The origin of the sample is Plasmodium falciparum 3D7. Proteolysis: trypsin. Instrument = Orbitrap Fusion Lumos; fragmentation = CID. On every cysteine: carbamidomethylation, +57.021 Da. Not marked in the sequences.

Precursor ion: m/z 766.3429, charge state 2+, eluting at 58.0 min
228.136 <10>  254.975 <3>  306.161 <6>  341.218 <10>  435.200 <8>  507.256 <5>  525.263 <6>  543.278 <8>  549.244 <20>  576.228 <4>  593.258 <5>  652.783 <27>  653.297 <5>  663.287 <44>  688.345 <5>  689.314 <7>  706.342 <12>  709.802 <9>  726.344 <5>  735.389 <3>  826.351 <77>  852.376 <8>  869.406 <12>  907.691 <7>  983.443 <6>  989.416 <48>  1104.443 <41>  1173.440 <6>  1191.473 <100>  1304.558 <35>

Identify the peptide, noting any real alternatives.
INISDYYNNEMR [99%]

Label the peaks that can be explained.
228.136 b2 | 306.161 y2 | 341.218 b3 | 435.200 y3 | 525.263 b5-H2O | 543.278 b5 | 549.244 y4 | 652.783 y10++ | 663.287 y5 | 689.314 b6-NH3 | 706.342 b6 | 709.802 y11++ | 826.351 y6 | 852.376 b7-NH3 | 869.406 b7 | 983.443 b8 | 989.416 y7 | 1104.443 y8 | 1191.473 y9 | 1304.558 y10